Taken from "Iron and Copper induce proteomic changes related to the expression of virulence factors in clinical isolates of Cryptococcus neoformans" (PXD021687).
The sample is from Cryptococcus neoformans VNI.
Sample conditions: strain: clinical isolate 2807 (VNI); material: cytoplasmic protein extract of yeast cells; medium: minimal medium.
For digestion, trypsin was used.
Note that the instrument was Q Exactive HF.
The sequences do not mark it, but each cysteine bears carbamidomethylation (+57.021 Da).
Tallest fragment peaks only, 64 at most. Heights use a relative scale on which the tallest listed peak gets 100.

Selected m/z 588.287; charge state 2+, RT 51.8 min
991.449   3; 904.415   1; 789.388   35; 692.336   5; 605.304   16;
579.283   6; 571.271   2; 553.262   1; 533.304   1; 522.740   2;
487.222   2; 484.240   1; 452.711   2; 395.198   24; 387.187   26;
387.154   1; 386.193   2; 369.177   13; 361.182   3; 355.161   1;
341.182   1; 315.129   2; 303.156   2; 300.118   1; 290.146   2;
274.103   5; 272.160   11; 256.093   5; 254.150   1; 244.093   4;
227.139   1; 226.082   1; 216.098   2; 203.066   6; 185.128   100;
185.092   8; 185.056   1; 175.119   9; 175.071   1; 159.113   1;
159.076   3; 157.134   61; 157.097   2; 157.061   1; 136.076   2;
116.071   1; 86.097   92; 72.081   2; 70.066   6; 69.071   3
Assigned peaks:
mz,ion
175.119,y1 +R
290.146,y2 +D
361.182,y3 +A
605.304,y5 +PF
303.156,y5^2+
692.336,y6 +S
789.388,y7 +P
395.198,y7^2+
904.415,y8 +D
452.711,y8^2+
991.449,y9 +S
185.128,b2 +IA
272.160,b3 +S
387.187,b4 +D
484.240,b5 +P
571.271,b6 +S
386.193,y7-H2O^2+
487.222,y9-H2O^2+
522.740,y10-H2O^2+
254.150,b3-H2O
369.177,b4-H2O
553.262,b6-H2O
157.134,a2
579.283,p-H2O^2+
157.097,internal-PS-CO
159.076,internal-AS
175.071,internal-SD-CO
185.056,internal-SD-H2O
185.092,internal-PS
203.066,internal-SD
256.093,internal-ASD-H2O
274.103,internal-ASD
300.118,internal-SDP
387.154,internal-SDPS
70.066,P immonium
86.097,L/I immonium
Best hit: IASDPSPFADR
Certainty: confident
Mods: none
Explained intensity: 95%
Bonds covered: 8 of 10
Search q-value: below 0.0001
Protein: Isocitrate dehydrogenase [NAD] subunit 2, mitochondrial (CNAG_07363, J9VGW8)
Protein positions: 255-265
Protein's organism: Cryptococcus neoformans